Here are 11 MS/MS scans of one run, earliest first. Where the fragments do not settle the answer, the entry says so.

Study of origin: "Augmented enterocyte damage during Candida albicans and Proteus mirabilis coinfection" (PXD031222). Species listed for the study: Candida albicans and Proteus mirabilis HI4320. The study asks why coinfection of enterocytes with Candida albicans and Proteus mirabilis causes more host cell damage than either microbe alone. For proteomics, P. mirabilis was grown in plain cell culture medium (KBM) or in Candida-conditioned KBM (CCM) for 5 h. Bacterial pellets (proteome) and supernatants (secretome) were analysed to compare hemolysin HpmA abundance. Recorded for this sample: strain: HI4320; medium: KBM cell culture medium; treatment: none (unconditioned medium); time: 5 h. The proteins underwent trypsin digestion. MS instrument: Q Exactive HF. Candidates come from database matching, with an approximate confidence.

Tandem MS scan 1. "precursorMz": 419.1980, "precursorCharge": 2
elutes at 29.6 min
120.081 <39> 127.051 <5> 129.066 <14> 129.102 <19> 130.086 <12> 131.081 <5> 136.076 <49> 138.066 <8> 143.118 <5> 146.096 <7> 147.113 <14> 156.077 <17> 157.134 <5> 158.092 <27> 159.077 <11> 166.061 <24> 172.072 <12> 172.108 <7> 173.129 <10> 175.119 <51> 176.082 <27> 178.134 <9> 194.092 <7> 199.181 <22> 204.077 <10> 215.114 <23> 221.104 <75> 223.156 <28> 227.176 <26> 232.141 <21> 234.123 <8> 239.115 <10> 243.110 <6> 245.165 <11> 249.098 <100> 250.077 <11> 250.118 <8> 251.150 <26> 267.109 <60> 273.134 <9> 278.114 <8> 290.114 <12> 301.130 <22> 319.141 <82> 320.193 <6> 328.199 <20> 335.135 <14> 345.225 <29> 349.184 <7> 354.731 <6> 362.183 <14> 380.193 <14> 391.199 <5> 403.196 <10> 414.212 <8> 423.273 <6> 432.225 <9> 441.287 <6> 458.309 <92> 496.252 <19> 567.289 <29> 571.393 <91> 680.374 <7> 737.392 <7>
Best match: unassigned

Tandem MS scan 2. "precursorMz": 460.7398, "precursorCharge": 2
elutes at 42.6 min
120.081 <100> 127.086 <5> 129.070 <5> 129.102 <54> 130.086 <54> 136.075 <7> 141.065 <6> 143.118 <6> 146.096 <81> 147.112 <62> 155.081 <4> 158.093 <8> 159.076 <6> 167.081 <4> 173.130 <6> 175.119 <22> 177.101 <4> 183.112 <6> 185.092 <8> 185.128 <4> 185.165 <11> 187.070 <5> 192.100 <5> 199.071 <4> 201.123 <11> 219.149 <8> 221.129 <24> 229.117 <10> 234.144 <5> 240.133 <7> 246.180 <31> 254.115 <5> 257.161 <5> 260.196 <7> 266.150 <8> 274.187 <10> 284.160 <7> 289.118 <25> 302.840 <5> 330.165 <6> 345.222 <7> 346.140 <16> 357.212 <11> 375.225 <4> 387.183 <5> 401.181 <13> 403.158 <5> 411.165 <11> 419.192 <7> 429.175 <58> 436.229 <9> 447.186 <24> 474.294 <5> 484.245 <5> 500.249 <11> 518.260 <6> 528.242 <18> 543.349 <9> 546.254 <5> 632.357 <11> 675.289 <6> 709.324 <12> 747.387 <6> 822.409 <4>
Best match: (+26.02)-DFGTVEVK
Probability correct: 90%
Error: -0.1 ppm
Ions assigned:
120.081 → imm F
147.112 → y1
429.175 → b4-18
130.086 → y1-17
129.102 → y1-18
246.180 → y2
289.118 → b2
447.186 → b4
528.242 → b5-18
346.140 → b3
357.212 → y3-18
201.123 → internal TV
632.357 → y6
229.117 → internal VE
419.192 → a4
518.260 → a5
159.076 → internal GT
183.112 → internal TV-18
330.165 → internal TVE
173.130 → internal TV-28
675.289 → b6
141.065 → internal GT-18
546.254 → b5
474.294 → y4
375.225 → y3

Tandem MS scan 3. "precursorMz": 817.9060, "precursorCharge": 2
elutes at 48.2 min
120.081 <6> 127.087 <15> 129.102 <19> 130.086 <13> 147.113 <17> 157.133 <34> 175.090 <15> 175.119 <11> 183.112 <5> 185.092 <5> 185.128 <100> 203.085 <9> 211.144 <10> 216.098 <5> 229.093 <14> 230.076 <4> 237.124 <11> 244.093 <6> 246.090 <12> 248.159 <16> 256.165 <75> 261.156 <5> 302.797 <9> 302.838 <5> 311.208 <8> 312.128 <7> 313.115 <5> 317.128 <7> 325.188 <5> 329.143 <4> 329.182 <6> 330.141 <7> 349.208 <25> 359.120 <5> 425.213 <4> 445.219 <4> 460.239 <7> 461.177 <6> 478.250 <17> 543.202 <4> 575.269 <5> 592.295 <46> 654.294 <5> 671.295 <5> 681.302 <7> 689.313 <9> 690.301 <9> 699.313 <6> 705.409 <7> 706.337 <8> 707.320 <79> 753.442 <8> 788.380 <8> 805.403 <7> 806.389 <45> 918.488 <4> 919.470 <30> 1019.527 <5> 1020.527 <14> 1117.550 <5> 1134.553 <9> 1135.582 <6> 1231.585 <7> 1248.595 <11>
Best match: LAAMNNTLVN(+0.98)NETTK
Probability correct: 90%
Error: -0.4 ppm
Ions assigned:
185.128 → b2
707.320 → y6
256.165 → b3
592.295 → y5
806.389 → y7
157.133 → a2
919.470 → y8
349.208 → y3
129.102 → y1-18
147.113 → y1
478.250 → y4
248.159 → y2
175.090 → internal AM-28
229.093 → internal NN
1020.527 → y9
130.086 → y1-17
246.090 → internal MN
1248.595 → y11
689.313 → y6-18
203.085 → internal AM
1134.553 → y10
788.380 → y7-18
330.141 → internal NNT
1231.585 → y11-17
317.128 → internal AMN
312.128 → internal NNT-18
460.239 → y8^2
244.093 → internal NE
461.177 → internal MNNT
329.182 → internal NTL
699.313 → b7-17
216.098 → internal NT
359.120 → internal N(+0.98)NE
575.269 → y5-17
329.143 → internal VN(+0.98)N
230.076 → internal N(+0.98)N

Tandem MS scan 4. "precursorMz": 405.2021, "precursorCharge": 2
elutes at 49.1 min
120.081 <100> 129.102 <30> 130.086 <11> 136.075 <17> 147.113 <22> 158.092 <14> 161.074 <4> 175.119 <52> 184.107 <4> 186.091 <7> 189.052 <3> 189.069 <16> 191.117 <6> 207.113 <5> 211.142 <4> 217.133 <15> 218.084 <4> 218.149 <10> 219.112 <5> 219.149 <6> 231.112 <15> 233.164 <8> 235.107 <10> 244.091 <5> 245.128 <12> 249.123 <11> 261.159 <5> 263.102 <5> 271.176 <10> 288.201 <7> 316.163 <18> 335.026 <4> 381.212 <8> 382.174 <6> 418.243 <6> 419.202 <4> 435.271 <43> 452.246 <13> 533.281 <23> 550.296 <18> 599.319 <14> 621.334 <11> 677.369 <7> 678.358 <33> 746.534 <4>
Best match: MGAN(+0.98)FLR
Probability correct: 99%
Error: -0.6 ppm
Ions assigned:
120.081 → imm F
175.119 → y1
435.271 → y3
678.358 → y6
550.296 → y4
189.069 → b2
158.092 → y1-17
621.334 → y5
235.107 → internal N(+0.98)F-28
271.176 → y2-17
233.164 → internal FL-28
288.201 → y2
418.243 → y3-17
263.102 → internal N(+0.98)F
261.159 → internal FL
244.091 → internal GAN(+0.98)
161.074 → a2

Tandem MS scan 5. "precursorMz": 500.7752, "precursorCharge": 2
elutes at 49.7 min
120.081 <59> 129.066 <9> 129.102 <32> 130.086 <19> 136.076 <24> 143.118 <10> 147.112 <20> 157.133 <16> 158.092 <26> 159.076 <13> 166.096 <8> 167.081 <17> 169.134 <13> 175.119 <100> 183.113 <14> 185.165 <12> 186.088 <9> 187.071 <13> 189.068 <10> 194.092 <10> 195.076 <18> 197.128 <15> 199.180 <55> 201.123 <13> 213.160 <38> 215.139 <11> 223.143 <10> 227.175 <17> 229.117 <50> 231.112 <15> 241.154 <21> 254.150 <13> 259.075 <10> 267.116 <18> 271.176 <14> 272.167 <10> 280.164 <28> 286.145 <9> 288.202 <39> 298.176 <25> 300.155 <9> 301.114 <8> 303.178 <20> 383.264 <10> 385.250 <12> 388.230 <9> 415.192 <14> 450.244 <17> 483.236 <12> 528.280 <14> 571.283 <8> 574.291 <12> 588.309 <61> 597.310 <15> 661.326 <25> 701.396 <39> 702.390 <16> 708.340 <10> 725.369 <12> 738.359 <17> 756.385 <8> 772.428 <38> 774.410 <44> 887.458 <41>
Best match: LN(+0.98)ALGNELR
Probability correct: 99%
Error: +0.9 ppm
Ions assigned:
175.119 → y1
588.309 → y5
229.117 → b2
887.458 → y8
701.396 → y6
288.202 → y2
772.428 → y7
158.092 → y1-17
271.176 → y2-17
201.123 → a2
286.145 → y5-17^2
300.155 → b3
571.283 → y5-17
301.114 → internal GNE

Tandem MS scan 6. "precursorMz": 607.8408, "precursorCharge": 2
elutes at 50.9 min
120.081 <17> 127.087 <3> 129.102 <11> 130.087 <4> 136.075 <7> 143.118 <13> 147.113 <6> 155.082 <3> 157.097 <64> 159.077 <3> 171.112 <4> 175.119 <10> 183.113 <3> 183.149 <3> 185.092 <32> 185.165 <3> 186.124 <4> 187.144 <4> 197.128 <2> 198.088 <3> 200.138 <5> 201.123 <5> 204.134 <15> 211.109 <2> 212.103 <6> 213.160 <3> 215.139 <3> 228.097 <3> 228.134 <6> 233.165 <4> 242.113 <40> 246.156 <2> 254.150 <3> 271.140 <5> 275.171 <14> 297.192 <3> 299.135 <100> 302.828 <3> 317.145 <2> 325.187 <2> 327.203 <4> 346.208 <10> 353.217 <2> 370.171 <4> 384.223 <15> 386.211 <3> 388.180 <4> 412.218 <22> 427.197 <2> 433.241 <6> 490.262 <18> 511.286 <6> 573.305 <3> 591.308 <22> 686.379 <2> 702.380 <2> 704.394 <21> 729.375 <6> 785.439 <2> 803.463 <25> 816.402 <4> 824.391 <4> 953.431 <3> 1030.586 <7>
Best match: (+26.02)-SAGGIVLTGSAAGK
Probability correct: 90%
Error: +0.3 ppm
Ions assigned:
299.135 → b4
157.097 → a2
242.113 → b3
185.092 → b2
803.463 → y9
412.218 → b5
591.308 → y7
704.394 → y8
490.262 → y6
384.223 → a5
204.134 → y2
275.171 → y3
143.118 → internal GI-28
129.102 → y1-18
346.208 → y4
1030.586 → y12
433.241 → y5
511.286 → b6
147.113 → y1
228.134 → internal GGI
271.140 → a4
327.203 → internal GGIV
171.112 → internal GI
187.144 → internal LT-28
186.124 → y2-18
130.087 → y1-17
213.160 → internal IV
185.165 → internal IV-28
215.139 → internal LT
159.077 → internal TG
686.379 → y8-18
317.145 → internal TGSA
197.128 → internal LT-18

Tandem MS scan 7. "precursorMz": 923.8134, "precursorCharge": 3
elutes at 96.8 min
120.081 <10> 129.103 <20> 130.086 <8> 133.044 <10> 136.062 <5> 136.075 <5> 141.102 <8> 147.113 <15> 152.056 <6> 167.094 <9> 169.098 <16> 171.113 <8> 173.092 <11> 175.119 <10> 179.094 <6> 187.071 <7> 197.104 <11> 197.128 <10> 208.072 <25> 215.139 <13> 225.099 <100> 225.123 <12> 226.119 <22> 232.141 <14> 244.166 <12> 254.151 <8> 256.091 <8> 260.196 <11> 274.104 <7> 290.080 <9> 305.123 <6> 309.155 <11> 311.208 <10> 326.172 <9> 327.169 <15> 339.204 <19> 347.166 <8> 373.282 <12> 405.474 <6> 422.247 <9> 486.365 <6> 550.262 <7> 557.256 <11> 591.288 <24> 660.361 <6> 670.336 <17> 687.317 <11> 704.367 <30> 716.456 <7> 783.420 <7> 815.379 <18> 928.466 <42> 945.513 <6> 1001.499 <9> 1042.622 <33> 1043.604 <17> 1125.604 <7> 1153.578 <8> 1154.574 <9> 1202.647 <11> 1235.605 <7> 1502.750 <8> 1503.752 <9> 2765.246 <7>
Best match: SHPVEHQLPAGITAEC(+57.02)PTQTEILLK
Probability correct: 99%
Error: +0.6 ppm
Ions assigned:
225.099 → b2
928.466 → b8
1042.622 → y9
591.288 → internal PVEHQ
226.119 → internal PAG
129.103 → y1-18
339.204 → internal QLP
815.379 → b7
147.113 → y1
327.169 → internal PTQ
373.282 → y3
687.317 → b6
1202.647 → y10
260.196 → y2
197.104 → a2
557.256 → internal PTQTE
309.155 → internal PTQ-18
133.044 → imm C(cam)
326.172 → internal PVE
1154.574 → b11 isotope
1153.578 → b11
130.086 → y1-17
716.456 → y6
550.262 → b5
486.365 → y4

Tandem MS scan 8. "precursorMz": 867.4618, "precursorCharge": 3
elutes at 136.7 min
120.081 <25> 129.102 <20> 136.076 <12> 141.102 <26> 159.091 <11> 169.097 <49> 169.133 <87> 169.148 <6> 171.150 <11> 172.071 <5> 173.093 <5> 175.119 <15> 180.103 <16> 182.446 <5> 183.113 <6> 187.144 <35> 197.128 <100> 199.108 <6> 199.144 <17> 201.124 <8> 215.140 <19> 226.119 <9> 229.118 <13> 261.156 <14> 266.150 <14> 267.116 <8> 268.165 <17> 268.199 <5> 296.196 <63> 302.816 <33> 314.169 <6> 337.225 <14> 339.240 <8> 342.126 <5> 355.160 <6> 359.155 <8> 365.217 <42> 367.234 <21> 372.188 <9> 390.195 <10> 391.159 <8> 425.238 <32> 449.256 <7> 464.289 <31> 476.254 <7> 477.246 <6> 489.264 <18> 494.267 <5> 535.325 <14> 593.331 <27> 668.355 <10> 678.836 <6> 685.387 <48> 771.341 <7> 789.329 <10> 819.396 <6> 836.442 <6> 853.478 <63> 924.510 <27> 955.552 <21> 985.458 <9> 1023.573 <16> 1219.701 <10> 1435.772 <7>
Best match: FN(+0.98)QETPAPVVEPAPVVAPAPVVENK
Probability correct: 85%
Error: +3.9 ppm
Ions assigned:
296.196 → internal PVV
853.478 → y8
685.387 → y6
365.217 → internal PAPV
425.238 → internal PVVE
924.510 → y9
120.081 → imm F
367.234 → internal APVV
129.102 → y1-18
489.264 → y4
268.165 → internal APV
1023.573 → y10
266.150 → internal PAP
535.325 → internal PAPVVA
261.156 → y2
1219.701 → y12
390.195 → y3
789.329 → b7
668.355 → y6-17
372.188 → y3-18
985.458 → b9
359.155 → internal QET
391.159 → b3
771.341 → b7-18
836.442 → y8-17

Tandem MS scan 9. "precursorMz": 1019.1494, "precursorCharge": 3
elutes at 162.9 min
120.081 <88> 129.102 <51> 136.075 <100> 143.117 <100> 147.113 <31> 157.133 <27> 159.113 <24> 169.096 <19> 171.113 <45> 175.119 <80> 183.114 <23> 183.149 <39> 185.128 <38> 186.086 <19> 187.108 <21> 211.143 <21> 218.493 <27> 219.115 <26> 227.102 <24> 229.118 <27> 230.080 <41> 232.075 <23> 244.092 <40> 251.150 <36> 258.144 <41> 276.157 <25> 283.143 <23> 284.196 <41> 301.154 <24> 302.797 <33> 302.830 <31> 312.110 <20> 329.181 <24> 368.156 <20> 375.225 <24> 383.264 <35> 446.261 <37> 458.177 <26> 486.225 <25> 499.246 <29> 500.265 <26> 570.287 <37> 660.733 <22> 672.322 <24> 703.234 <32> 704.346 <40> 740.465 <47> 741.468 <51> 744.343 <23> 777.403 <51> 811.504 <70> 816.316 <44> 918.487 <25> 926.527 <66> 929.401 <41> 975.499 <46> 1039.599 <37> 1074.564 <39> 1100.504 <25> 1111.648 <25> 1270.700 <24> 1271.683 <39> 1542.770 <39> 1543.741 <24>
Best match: GILNGDYDHLPEQAFYM(+15.99)VGTIEEAVEK picked at isotope +1
Probability correct: 70%
Next best: GILN(+0.98)GDYDHLPEQAFYM(+15.99)VGTIEEAVEK (prob. 10%); GILNGDYDHLPEQ(+0.98)AFYM(+15.99)VGTIEEAVEK (prob. 5%)
Ions assigned (best match):
143.117 → a2
136.075 → imm Y
120.081 → imm F
129.102 → y1-18
975.499 → y9
171.113 → b2
258.144 → y2-18
284.196 → b3
704.346 → y6
1074.564 → y10
570.287 → b6
446.261 → y4
147.113 → y1
458.177 → internal FYM(+15.99)
276.157 → y2
918.487 → y8
375.225 → y3

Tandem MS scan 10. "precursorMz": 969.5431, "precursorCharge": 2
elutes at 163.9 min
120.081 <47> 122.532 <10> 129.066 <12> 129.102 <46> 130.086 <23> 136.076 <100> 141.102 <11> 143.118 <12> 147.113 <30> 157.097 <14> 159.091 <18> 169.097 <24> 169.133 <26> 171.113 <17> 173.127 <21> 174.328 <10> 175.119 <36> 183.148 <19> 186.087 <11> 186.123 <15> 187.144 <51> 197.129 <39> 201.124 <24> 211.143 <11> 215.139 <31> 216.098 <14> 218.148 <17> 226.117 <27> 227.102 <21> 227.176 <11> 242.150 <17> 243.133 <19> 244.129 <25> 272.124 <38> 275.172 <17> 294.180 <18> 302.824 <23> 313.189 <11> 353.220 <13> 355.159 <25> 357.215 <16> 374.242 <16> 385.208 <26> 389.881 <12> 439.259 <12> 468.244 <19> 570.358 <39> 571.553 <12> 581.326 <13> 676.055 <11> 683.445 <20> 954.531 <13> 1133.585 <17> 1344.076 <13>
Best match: TIN(+0.98)GVIIEELGDLPVVGAK
Probability correct: 75%
Ions assigned:
187.144 → a2
129.102 → y1-18
570.358 → y6
197.129 → b2-18
272.124 → internal N(+0.98)GV
215.139 → b2
147.113 → y1
385.208 → internal IN(+0.98)GV
201.124 → y2-17
130.086 → y1-17
683.445 → y7
468.244 → b5-18
275.172 → y3
218.148 → y2
357.215 → y4-17
374.242 → y4
581.326 → b6-18
353.220 → internal PVVG

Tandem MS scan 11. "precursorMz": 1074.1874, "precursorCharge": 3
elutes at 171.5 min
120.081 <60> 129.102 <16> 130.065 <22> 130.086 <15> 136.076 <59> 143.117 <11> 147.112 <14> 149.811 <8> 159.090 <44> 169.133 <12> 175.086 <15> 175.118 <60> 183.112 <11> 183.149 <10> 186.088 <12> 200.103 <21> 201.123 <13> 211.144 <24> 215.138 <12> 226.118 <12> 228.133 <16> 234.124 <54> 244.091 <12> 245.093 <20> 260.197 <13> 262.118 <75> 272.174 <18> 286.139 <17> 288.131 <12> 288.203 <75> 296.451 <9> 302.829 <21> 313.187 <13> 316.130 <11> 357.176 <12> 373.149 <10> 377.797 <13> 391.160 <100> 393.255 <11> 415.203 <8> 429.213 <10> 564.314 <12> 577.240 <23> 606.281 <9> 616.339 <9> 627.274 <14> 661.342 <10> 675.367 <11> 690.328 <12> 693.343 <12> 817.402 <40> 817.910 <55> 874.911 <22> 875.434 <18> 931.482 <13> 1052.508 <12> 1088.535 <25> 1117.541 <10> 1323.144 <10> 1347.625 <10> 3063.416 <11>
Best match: NFEWLENLANQLN(+0.98)GIVEEQREEFELR
Probability correct: 90%
Error: -2.1 ppm
Ions assigned:
391.160 → b3
262.118 → b2
288.203 → y2
120.081 → imm F
175.118 → y1
817.910 → y13^2 isotope
234.124 → a2
159.090 → imm W
817.402 → y13^2
1088.535 → y8-18
577.240 → b4
874.911 → y14^2
245.093 → b2-17
286.139 → internal LN(+0.98)G
228.133 → internal NL
931.482 → y15^2
357.176 → internal LEN
1052.508 → y17^2
244.091 → internal EN
564.314 → y4
690.328 → b5
186.088 → internal AN
316.130 → internal EW
1117.541 → b9
429.213 → internal EWL
373.149 → b3-18
1347.625 → y10-17